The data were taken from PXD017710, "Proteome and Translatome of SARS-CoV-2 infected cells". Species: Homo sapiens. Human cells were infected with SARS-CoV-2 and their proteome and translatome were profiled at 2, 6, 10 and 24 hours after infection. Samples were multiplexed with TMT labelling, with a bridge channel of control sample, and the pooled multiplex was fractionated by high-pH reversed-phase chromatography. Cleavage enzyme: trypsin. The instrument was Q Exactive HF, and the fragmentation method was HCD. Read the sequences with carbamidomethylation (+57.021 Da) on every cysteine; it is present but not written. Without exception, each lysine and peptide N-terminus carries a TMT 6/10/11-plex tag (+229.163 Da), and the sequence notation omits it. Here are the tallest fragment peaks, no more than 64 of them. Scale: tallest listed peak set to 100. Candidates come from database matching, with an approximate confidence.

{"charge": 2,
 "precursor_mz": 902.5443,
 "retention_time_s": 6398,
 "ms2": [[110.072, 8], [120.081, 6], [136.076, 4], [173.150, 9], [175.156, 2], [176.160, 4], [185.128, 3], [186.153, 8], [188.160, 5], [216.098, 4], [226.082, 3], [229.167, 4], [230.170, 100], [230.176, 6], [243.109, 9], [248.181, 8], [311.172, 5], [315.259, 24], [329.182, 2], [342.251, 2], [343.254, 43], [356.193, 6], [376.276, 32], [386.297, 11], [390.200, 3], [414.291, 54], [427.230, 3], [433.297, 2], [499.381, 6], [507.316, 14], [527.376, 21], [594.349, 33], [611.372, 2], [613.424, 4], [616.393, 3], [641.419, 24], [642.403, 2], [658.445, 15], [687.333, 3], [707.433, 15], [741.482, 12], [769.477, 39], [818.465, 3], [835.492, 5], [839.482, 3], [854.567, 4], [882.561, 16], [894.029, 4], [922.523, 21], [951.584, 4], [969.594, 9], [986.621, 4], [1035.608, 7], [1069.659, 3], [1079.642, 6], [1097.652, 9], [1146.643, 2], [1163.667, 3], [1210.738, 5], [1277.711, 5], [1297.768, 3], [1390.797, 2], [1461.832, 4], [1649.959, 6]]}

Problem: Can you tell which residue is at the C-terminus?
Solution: Lysine (K).

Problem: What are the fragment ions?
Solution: intact tag = 230.170 | b(2) = 414.291 | b(1) = 343.254 | b(5) = 769.477 | y(3) = 594.349 | y(1) = 376.276 | b(4) = 641.419 | a(1) = 315.259 | b(3) = 527.376 | y(6) = 922.523 | b(6) = 882.561 | y(4) = 707.433 | y(2) = 507.316 | a(5) = 741.482 | a(2) = 386.297 | int NQ = 243.109 | b(8) = 1097.652 | b(7) = 969.594 | y(7) = 1035.608 | a(3) = 499.381 | int LNQ = 356.193 | b(8)-H2O = 1079.642 | b(9) = 1210.738 | y(9) = 1277.711 | y(5) = 835.492 | int QIS-H2O = 311.172 | a(6) = 854.567 | int SQ = 216.098 | p-NH3 2+ = 894.029 | a(4) = 613.424 | b(7)-H2O = 951.584 | y(11) = 1461.832 | int ALNQ = 427.230 | int AL = 185.128 | y(8) = 1163.667 | y(5)-NH3 = 818.465 | a(8) = 1069.659 | b(10) = 1297.768 | y(10) = 1390.797 | y(8)-NH3 = 1146.643 | int QIS = 329.182

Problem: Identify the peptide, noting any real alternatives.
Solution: LALNQISQISMK
Probability: 99%
Other possibilities: n/a